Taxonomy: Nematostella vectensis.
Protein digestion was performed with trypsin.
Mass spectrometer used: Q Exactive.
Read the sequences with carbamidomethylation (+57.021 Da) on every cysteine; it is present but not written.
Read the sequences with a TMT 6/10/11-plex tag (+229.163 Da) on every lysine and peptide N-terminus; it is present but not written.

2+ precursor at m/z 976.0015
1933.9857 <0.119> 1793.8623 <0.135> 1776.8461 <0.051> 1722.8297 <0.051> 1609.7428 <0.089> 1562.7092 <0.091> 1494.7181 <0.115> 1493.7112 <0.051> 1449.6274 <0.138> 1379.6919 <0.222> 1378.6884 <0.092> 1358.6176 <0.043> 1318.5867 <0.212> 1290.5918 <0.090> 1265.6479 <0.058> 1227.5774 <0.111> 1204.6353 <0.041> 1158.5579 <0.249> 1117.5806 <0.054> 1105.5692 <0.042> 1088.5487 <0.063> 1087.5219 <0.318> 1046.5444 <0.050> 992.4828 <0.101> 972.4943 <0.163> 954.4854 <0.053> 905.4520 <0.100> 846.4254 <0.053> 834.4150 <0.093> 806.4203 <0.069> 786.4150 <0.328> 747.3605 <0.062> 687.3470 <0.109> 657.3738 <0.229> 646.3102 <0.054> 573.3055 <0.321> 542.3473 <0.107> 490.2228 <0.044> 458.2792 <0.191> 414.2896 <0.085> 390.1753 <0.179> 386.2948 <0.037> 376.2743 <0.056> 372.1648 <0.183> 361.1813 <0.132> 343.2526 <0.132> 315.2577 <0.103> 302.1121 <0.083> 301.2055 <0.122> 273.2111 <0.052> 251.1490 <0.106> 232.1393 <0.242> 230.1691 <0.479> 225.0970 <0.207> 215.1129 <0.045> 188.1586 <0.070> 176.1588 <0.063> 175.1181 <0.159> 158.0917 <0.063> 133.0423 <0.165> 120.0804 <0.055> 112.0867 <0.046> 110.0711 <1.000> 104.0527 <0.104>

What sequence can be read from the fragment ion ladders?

The precursor at m/z 976.0015, charge 2+, has a neutral mass of 1949.988 Da.

y series, read from the C-terminus, starting from water plus a proton (19.018):
y1 175.1181: +156.1003 = R
y2 232.1393: +57.0212 = G
y3 361.1813: +129.0420 = E
y4 490.2228: +129.0415 = E
y? 646.3102: +156.0874 = maybe R, or G + V; order not shown
y? 747.3605: +101.0503 = T
y? 846.4254: +99.0649 = V
y? 1046.5444: +200.1190 = maybe L/I + S, or T + V; order not shown
y? 1117.5806: +71.0362 = A
y? 1378.6884: +261.1078 = maybe F + N; order not shown
y? 1493.7112: +115.0228 = D
Interval from the last y ion to the full peptide (MH+): 457.28 = maybe D + L/I, or E + V, after taking off the terminal +229.16; order not shown

b series, reading in from the N-terminus, initial value a proton (1.007):
b1 343.2526: +342.2453 = L/I with the terminal +229.16
b2 458.2792: +115.0266 = D
b3 573.3055: +115.0263 = D
b4 687.3470: +114.0415 = N
b5 834.4150: +147.0680 = F
b6 905.4520: +71.0370 = A
b7 992.4828: +87.0308 = S
b8 1105.5692: +113.0864 = L/I
b9 1204.6353: +99.0661 = V

Sequence with mass gaps: LDDNFASLVT<gap 156.0874>EEGR. Mass does not tell L from I, so L stands for either.

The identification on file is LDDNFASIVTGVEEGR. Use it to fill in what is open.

156.0874 = GV (calculated 156.090)
The whole peptide comes to 1949.990 Da, against 1949.988 measured.

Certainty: very strong, 99%
Interpreted peaks: y1 (175.1181); y2 (232.1393); y3 (361.1813); y4 (490.2228); y6 (646.3102); y7 (747.3605); y8 (846.4254); y10 (1046.5444); y11 (1117.5806); y13 (1378.6884); y14 (1493.7112); b1 (343.2526); b2 (458.2792); b3 (573.3055); b4 (687.3470); b5 (834.4150); b6 (905.4520); b7 (992.4828); b8 (1105.5692); b9 (1204.6353); y1-NH3 (158.0917); y2-NH3 (215.1129); b8-NH3 (1088.5487); a1 (315.2577); a5 (806.4203); imm(R-NH3) (112.0867); imm(F) (120.0804); whole tag (230.1691)